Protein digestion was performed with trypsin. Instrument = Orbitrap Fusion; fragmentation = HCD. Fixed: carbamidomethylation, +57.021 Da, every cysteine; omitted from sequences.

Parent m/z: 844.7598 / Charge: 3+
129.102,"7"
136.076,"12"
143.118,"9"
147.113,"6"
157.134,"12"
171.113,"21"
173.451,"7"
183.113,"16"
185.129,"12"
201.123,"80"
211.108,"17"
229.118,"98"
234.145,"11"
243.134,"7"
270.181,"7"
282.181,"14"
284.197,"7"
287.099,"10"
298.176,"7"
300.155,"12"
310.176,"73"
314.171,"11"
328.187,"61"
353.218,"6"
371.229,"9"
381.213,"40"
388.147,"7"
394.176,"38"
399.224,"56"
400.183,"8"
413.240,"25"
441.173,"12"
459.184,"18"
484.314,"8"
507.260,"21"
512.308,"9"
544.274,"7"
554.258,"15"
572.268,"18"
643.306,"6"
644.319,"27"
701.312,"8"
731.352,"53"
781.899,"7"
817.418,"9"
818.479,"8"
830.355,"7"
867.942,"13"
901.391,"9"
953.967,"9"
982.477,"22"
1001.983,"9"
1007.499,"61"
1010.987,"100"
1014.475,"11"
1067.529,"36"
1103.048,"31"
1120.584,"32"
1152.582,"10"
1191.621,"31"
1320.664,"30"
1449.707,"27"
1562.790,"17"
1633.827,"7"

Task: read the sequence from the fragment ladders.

At charge 3+, a precursor m/z of 844.7598 gives a neutral mass of 2531.258 Da.

In the y series, reading runs from the C-terminus and begins at water plus a proton (19.018):
y1 147.113: +128.095 = K
y2 234.145: +87.032 = S
y3 394.176: +160.031 = C(+57.02)
y4 507.260: +113.084 = L/I
y5 644.319: +137.059 = H
y6 731.352: +87.033 = S
y8 1007.499: +276.147 = a gap that may be L/I + Y (this step gives no order)
y9 1120.584: +113.085 = L/I
y10 1191.621: +71.037 = A
y11 1320.664: +129.043 = E
y12 1449.707: +129.043 = E
y13 1562.790: +113.083 = L/I
y14 1633.827: +71.037 = A
Remaining mass between the last y ion and MH+: 898.44 = a gap of unknown composition

b ions, from the N-terminus, starting at a proton (1.007):
b2 229.118: +228.111 = a gap that may be D + L/I, or E + V, or M + P (this step gives no order)
b3 328.187: +99.069 = V
b4 399.224: +71.037 = A
b5 512.308: +113.084 = L/I

The complement of y 1633.827 lies 387.14 from b 512.308: a gap of unknown composition

Sequence with mass gaps: (228.111 Da)VAL(387.14 Da)ALEEAL(276.147 Da)SHLCSK. Any L could be I.

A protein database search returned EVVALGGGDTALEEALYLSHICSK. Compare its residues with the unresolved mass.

228.111 = EV (calculated 228.111)
387.14 = GGGDT (calculated 387.139)
276.147 = YL (calculated 276.147)
The whole peptide comes to 2531.258 Da, against 2531.258 measured.

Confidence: 99%
Fragment ions:
y(1)	147.113
y(2)	234.145
y(3)	394.176
y(4)	507.260
y(5)	644.319
y(6)	731.352
y(8)	1007.499
y(9)	1120.584
y(10)	1191.621
y(11)	1320.664
y(12)	1449.707
y(13)	1562.790
y(13)++	781.899
y(14)	1633.827
y(14)++	817.418
y(15)++	867.942
y(17)++	953.967
y(18)++	982.477
y(19)++	1010.987
y(20)++	1067.529
y(21)++	1103.048
y(22)++	1152.582
b(2)	229.118
b(3)	328.187
b(4)	399.224
b(5)	512.308
y(1)-H2O	129.102
y(19)-H2O++	1001.983
b(2)-H2O	211.108
b(3)-H2O	310.176
b(4)-H2O	381.213
a(2)	201.123
a(4)	371.229
a(5)	484.314
internal-VA-CO	143.118
internal-AL-CO	157.134
internal-VA	171.113
internal-AL	185.129
internal-LE	243.134
internal-VVA	270.181
internal-VAL	284.197
internal-GGGD	287.099
internal-ALE	314.171
imm(Y)	136.076